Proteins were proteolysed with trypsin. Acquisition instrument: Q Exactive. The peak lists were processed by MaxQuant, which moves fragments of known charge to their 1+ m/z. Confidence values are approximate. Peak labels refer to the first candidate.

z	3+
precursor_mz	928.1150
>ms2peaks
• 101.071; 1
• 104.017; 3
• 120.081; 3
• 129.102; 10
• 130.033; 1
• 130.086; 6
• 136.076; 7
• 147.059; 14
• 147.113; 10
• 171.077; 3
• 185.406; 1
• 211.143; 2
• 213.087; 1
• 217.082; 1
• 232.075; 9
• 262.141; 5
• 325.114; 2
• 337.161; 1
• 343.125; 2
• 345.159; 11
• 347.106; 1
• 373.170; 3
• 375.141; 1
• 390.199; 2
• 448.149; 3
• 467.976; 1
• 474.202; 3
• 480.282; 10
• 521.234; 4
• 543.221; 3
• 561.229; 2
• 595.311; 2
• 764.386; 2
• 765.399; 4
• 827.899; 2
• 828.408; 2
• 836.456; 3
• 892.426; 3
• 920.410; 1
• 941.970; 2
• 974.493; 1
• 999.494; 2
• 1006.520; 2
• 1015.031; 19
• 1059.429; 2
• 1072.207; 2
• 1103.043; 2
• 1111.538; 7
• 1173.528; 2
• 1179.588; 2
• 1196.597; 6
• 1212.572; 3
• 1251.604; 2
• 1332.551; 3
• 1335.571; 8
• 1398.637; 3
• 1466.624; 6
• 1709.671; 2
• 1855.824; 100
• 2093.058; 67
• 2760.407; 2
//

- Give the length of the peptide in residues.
  Residue count: 26.

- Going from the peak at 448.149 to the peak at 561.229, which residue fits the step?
  Here the gap is 113.080, a match for leucine or isoleucine (L/I) with its residue mass of 113.084.

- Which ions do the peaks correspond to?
  101.07 (Imm-Q) | 129.10 (y1-H2O) | 130.09 (y1-NH3) | 136.08 (Imm-Y) | 147.11 (y1) | 217.08 (b2) | 345.16 (int C(+71.04)GL) | 448.15 (b4) | 474.20 (int C(+71.04)GLE) | 480.28 (y4) | 543.22 (b5-H2O) | 561.23 (b5) | 595.31 (y5) | 827.90 (y16++) | 828.41 (y16++ M+1) | 836.46 (y8) | 892.43 (y17++) | 941.97 (y18++) | 999.49 (b9) | 1103.04 (y21-NH3++) | 1111.54 (y21++) | 1196.60 (y23++) | 1212.57 (y11) | 1398.64 (y13) | 2093.06 (y20)

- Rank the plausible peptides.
  1. TDC(+71.04)GLEPLVEGAKGEQM(+15.99)TAGLDGYIK: 90%

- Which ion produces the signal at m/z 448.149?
  The peak at m/z 448.149 is b4: the first 4 residues (TDCG), charge 1+.

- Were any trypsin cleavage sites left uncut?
  Yes, 1: after K13.